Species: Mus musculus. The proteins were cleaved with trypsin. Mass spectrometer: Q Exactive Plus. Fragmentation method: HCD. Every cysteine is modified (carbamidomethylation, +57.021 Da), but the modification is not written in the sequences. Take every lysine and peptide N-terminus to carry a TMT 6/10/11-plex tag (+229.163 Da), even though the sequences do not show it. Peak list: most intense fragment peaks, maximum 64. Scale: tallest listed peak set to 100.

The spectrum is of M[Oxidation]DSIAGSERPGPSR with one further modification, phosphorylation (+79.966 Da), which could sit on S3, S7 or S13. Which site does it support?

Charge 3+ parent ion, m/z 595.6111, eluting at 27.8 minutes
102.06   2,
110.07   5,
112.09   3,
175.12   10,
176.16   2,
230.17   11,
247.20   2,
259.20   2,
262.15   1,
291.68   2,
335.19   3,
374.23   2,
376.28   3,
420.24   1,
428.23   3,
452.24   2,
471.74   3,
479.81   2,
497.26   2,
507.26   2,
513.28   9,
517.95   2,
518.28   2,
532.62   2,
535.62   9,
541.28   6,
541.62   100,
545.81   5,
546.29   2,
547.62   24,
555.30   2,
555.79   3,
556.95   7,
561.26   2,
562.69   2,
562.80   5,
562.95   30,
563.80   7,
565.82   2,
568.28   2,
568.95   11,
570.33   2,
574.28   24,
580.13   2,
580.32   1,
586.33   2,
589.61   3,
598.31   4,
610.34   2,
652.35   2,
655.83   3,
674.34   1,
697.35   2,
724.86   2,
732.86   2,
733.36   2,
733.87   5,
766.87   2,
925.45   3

Evidence: y(9)++ at 471.74, y(10)++ at 507.26 and y(11)++ at 563.80. Fits S3. Does not fit S7. The fragment evidence, y(6)++ at 335.19, y(5)+ at 513.28 and y(11)++ at 563.80, agrees with S3 but not with S13. The location is S3: M[Oxidation]DS[Phospho]IAGSERPGPSR.

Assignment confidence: very strong, 99%
Marked peaks: 562.95 [parent-H3PO4+++], 574.28 [parent-CH4SO+++], 230.17 [cleaved tag], 175.12 [y(1)+], 513.28 [y(5)+], 563.80 [y(11)++], 598.31 [y(12)-H3PO4++], 112.09 [immonium R-NH3], 335.19 [y(6)++], 471.74 [y(9)++], 589.61 [parent-H2O+++], 925.45 [y(9)-NH3+], 655.83 [y(13)-H3PO4++], 555.30 [y(11)-NH3++], 507.26 [y(10)++], 561.26 [b(3)-H3PO4+], 652.35 [y(6)-NH3+], 102.06 [immonium E], 262.15 [y(2)+], 674.34 [b(4)-H3PO4+]